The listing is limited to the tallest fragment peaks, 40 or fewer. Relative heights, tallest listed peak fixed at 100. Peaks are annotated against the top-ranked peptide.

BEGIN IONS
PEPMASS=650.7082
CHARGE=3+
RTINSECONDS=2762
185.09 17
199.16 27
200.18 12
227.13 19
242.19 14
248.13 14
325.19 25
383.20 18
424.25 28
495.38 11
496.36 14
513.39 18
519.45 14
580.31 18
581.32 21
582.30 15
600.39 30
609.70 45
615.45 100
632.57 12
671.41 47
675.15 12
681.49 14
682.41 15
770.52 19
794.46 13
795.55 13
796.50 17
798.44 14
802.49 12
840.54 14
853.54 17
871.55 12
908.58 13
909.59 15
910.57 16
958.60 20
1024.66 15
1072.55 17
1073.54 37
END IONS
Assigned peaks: {"185.09": "y1", "513.39": "y5", "600.39": "y6", "671.41": "y7", "770.52": "y8", "871.55": "y9", "958.60": "y10", "794.46": "y15^2", "227.13": "b2", "798.44": "b15^2", "495.38": "y5-H2O", "496.36": "y5-NH3", "199.16": "a2", "853.54": "y9-H2O or y16-H2O^2"}
Suggested sequence: IIK(+8.01)PLQYQSTVASGTVAR(+10.01) - very high, 99%
Modifications: a heavy SILAC label on K3 and a heavy SILAC label on R18
Calculated mass: 1949.1065 Da
Backbone bonds with an ion: 10 of 17
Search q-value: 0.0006
Neutral mass: 1949.103 Da

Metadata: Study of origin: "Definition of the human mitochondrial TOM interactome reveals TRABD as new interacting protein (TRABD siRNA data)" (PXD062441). This one is from Homo sapiens. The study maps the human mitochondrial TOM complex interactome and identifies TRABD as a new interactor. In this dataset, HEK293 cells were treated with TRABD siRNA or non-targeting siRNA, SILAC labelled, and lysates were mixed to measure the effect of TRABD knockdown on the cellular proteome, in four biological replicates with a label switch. Recorded for this sample: strain: HEK293 Flp-In T-REx; material: whole cell lysate; medium: SILAC DMEM high glucose with 10% dialyzed FBS; time: 72 h after siRNA transfection; silac mix: TRABD siRNA versus non-targeting siRNA. Protease for the digest: trypsin. Tandem mass spectra were obtained on Orbitrap Ascend by means of HCD fragmentation. Fragment masses are of low resolution, good to about 0.5 m/z.